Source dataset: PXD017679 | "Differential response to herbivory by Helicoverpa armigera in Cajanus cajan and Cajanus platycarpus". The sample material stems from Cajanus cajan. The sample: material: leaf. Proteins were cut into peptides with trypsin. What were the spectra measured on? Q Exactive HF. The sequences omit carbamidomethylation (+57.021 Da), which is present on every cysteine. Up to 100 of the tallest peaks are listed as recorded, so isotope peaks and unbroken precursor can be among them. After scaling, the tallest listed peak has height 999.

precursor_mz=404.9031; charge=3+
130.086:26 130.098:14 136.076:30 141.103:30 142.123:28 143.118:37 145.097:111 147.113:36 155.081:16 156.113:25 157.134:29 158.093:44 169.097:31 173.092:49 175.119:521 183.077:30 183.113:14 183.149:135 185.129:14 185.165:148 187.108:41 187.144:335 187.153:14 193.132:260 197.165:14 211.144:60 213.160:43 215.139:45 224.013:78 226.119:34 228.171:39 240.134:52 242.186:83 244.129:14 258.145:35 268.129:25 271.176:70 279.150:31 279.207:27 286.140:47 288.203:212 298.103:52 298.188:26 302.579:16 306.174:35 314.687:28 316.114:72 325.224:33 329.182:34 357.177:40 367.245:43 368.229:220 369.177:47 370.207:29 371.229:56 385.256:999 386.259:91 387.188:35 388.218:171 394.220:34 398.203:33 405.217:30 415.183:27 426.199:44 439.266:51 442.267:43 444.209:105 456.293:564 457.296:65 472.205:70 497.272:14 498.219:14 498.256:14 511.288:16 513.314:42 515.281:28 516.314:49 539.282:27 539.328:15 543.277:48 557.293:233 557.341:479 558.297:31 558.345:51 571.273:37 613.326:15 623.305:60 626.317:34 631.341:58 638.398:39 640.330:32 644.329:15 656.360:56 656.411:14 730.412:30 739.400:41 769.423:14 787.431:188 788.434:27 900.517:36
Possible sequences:
1) IKEADVTAPLR 99%
PTMs: none | Formula: C53H93N15O17 | Monoisotopic mass: 1211.6874 Da | Mass error: +0.1 ppm | Intensity explained: 68% | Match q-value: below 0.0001 | Protein match: Prolyl endopeptidase (KK1_008197, A0A151U831) | Residues: 124-134 | Stretches of unproven order: I1-K2
Matched peaks:
141.103 int AP-CO
145.097 int TA-CO
155.081 int TA-H2O
158.093 y(1)-NH3+
169.097 int AP
173.092 int TA
175.119 y(1)+
183.149 int PL-CO
193.132 y(3)++
211.144 int PL
240.134 int KE-H2O
242.186 b(2)+
258.145 int KE
271.176 y(2)-NH3+
279.150 b(5)++
286.140 int ADV
288.203 y(2)+
298.103 int EAD-H2O
316.114 int EAD
329.182 int KEA
367.245 y(3)-H2O+
368.229 y(3)-NH3+
370.207 b(7)-H2O++
371.229 b(3)+
385.256 y(3)+
386.259 y(3)+ 13C
387.188 int ADVT
415.183 int EADV
439.266 y(4)-NH3+
442.267 b(4)+
444.209 int KEAD
456.293 y(4)+
457.296 y(4)+ 13C
539.282 b(5)-H2O+
539.328 y(5)-H2O+
557.293 b(5)+
557.341 y(5)+
558.297 b(5)+ 13C
558.345 y(5)+ 13C
638.398 y(6)-H2O+
656.360 b(6)+
656.411 y(6)+
739.400 b(7)-H2O+